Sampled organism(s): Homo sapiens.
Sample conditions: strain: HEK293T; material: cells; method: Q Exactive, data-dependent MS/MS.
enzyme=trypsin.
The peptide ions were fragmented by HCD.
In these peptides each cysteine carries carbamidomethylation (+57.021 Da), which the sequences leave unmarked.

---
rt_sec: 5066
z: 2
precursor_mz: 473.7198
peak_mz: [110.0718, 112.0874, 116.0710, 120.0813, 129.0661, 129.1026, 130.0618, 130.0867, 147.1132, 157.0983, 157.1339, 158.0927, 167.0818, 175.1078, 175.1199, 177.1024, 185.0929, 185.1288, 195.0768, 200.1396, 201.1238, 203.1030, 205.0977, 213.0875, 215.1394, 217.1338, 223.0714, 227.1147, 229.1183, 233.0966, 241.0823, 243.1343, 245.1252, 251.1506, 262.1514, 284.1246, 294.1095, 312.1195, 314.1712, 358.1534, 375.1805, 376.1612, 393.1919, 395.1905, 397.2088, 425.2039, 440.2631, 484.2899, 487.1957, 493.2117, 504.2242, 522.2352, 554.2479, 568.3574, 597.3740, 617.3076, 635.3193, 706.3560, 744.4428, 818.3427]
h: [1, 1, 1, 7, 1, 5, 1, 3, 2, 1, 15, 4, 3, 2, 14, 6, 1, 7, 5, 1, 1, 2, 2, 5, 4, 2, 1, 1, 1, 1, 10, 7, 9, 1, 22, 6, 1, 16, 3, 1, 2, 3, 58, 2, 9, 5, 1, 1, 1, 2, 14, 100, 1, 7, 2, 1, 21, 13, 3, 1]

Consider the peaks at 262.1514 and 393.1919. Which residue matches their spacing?
Spacing 131.0405 -> methionine (M), residue mass 131.0405.

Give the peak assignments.
y1 175.1199
y2 262.1514
y3 393.1919
y4 522.2352
y5 635.3193
y6 706.3560
b2 241.0823
b3 312.1195
b4 425.2039
b5 554.2479
y1-NH3 158.0927
y2-NH3 245.1252
y3-H2O 375.1805
y3-NH3 376.1612
y4-H2O 504.2242
y5-H2O 617.3076
b2-H2O 223.0714
b3-H2O 294.1095
a2 213.0875
a3 284.1246
a4 397.2088
AL-CO internal 157.1339
AL internal 185.1288
LE-CO internal 215.1394
LE internal 243.1343
EAL internal 314.1712
R-NH3 immonium 112.0874

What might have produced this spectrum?
[Gln->pyro-Glu]-QEALEMSR, probability 99%

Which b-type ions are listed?
b2, b3, b4 and b5.

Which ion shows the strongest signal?
m/z 522.2352 is assigned as y4, that is, the last 4 residues (EMSR), charge 1+.